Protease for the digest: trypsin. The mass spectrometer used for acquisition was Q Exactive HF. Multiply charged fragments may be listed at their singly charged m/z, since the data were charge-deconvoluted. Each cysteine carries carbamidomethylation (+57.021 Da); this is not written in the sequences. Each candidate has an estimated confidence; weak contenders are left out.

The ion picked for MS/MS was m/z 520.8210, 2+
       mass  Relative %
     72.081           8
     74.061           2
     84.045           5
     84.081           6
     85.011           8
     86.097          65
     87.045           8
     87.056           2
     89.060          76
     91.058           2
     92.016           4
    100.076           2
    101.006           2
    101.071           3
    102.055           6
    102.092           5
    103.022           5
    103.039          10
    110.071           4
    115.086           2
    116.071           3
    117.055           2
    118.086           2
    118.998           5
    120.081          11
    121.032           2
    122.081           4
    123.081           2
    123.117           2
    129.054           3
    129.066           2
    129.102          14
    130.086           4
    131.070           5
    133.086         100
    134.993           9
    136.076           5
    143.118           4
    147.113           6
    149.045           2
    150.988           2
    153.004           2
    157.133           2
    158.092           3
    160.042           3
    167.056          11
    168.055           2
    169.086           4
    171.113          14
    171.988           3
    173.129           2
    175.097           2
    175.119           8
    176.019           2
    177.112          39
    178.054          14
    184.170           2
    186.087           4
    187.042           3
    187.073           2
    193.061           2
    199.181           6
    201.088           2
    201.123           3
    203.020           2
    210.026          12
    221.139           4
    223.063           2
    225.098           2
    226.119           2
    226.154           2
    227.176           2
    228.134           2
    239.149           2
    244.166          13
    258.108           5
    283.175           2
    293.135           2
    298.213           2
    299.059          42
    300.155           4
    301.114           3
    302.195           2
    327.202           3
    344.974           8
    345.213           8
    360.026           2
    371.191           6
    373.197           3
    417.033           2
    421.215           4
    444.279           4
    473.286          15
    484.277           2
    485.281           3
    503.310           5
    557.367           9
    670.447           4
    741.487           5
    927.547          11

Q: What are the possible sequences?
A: IGEAIIVTPK, 99%

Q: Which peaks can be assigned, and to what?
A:
immonium V	72.08
immonium T	74.06
immonium E-H2O	84.05
immonium K-NH3	84.08
immonium L/I	86.10
immonium E	102.06
y1-H2O	129.10
y1-NH3	130.09
a2	143.12
y1	147.11
b2	171.11
y2-H2O	226.15
y2	244.17
internal GEA	258.11
internal AII	298.21
b3	300.16
y3-H2O	327.20
y3	345.21
b4	371.19
y4	444.28
b5	484.28
y5	557.37
y6	670.45
y7	741.49
y9	927.55

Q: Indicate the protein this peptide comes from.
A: AP-1 accessory protein LAA1 (LAA1, P39526, Saccharomyces cerevisiae), residues 1472 to 1481.